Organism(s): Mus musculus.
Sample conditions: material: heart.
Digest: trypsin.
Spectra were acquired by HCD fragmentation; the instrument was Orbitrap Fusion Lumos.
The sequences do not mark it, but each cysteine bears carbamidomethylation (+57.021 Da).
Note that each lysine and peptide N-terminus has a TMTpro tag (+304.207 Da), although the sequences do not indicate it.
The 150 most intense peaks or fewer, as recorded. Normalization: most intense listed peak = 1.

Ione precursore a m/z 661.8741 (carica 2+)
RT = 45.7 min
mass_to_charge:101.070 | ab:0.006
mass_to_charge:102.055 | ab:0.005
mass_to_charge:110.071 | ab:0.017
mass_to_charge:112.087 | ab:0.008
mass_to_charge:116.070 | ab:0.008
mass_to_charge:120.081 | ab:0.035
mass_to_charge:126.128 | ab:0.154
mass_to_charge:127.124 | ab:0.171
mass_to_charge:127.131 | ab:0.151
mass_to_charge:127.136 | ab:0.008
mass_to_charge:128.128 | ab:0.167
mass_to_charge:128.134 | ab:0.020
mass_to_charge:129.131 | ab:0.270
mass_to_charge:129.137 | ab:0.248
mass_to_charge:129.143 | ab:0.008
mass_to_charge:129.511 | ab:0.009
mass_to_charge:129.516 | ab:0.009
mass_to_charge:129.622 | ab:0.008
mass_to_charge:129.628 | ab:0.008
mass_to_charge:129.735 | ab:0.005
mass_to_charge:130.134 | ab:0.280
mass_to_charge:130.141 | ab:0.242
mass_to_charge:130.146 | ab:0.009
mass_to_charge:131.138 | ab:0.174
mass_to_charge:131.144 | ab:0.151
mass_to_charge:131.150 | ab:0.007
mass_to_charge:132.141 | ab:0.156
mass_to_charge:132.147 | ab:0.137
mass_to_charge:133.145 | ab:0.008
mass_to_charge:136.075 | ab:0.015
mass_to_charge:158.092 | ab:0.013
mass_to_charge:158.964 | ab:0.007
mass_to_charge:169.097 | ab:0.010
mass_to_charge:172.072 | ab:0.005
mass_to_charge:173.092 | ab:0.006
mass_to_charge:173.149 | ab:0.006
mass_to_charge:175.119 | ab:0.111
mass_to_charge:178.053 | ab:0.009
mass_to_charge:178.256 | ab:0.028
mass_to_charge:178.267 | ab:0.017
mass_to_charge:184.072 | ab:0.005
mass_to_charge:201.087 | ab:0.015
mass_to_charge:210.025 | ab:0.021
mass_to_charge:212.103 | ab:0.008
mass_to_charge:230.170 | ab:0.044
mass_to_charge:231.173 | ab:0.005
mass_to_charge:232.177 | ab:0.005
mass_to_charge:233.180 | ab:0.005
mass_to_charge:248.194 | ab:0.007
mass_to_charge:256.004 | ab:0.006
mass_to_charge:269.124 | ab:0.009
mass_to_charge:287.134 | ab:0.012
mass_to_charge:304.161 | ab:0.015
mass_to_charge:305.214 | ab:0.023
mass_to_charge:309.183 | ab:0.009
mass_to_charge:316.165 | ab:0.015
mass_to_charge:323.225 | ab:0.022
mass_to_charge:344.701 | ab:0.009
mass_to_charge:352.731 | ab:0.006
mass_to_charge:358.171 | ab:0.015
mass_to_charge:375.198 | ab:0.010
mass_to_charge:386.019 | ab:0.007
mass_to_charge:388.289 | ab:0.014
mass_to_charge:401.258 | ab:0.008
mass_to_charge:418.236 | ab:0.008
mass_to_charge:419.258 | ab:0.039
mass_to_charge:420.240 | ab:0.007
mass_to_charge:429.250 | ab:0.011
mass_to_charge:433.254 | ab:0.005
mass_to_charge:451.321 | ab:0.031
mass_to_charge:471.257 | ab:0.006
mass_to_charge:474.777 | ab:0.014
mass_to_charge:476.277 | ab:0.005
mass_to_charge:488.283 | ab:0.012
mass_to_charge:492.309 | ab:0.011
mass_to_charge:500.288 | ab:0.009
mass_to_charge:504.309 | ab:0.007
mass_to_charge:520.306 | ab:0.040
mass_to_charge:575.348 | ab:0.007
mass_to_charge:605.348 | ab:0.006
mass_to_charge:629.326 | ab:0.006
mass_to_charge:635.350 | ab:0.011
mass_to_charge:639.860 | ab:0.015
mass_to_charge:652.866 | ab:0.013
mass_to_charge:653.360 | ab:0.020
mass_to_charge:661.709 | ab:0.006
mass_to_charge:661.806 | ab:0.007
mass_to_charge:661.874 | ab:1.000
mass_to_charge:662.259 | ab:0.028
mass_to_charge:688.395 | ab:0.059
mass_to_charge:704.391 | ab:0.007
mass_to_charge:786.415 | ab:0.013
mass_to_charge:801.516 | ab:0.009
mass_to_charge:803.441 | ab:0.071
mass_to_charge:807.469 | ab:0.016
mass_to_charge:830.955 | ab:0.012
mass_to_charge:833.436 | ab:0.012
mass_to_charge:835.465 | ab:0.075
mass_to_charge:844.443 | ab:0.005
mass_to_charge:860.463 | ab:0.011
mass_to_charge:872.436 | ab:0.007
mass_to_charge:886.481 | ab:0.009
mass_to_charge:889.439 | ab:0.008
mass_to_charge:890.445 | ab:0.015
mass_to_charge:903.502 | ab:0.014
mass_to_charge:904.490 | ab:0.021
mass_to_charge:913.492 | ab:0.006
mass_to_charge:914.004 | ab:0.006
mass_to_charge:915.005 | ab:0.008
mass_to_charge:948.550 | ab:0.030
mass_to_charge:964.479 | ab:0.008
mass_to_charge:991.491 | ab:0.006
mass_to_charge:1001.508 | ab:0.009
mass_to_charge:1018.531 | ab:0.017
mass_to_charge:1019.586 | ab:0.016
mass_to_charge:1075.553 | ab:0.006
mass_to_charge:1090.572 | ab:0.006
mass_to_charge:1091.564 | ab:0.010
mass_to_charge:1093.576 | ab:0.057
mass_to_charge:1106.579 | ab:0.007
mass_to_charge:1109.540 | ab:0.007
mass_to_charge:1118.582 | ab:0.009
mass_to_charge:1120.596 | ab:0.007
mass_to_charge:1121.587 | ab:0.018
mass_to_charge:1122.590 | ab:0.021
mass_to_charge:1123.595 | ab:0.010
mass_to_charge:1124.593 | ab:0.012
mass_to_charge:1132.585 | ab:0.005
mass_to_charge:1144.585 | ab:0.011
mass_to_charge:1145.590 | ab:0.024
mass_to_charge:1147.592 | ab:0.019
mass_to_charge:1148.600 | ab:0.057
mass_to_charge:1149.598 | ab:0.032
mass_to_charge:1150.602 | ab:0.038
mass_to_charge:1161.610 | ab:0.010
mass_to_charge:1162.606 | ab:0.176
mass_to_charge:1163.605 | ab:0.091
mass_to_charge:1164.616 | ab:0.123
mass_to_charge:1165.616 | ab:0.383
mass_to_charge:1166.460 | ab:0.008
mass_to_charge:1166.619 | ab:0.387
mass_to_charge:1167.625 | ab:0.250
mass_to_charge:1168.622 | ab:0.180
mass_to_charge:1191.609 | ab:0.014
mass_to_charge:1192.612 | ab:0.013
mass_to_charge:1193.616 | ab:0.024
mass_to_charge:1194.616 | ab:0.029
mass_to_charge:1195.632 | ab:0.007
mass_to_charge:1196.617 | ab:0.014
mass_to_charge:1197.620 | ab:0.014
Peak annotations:
mz,ion
661.874,precursor²⁺
130.134,reporter
129.131,reporter
129.137,reporter
130.141,reporter
131.138,reporter
127.124,reporter
128.128,reporter
132.141,reporter
126.128,reporter
127.131,reporter
131.144,reporter
132.147,reporter
175.119,y1
835.465,b5
803.441,y7
688.395,b4
520.306,b2
419.258,b1
120.081,imm. F
948.550,b6
305.214,intact tag
904.490,y8
128.134,reporter
653.360,precursor-NH3²⁺
1019.586,b7
807.469,a5
304.161,y2
316.165,int PAF
358.171,y3-NH3
158.092,y1-NH3
786.415,y7-NH3
652.866,precursor-H2O²⁺
488.283,y4
287.134,y2-NH3
492.309,a2
635.350,y5
429.250,int PAFL
375.198,y3
500.288,int PAFLA
130.146,reporter
886.481,y8-H2O
129.143,reporter
133.145,reporter
112.087,imm. R-NH3
127.136,reporter
131.150,reporter
629.326,int PAFLAE
471.257,y4-NH3
102.055,imm. E
Best hit: NTPAFLAER - 0.99
PTMs: only the fixed ones
Chemical formula: C53[13C]7H96N14[15N]2O17
Theoretical neutral mass: 1321.7315 Da
Intensity explained: 60%
Backbone bonds with an ion: 7 of 8
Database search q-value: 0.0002
Organism: Mus musculus
Neutral mass: 1321.734 Da
Residues whose order the peaks leave open: P3-A4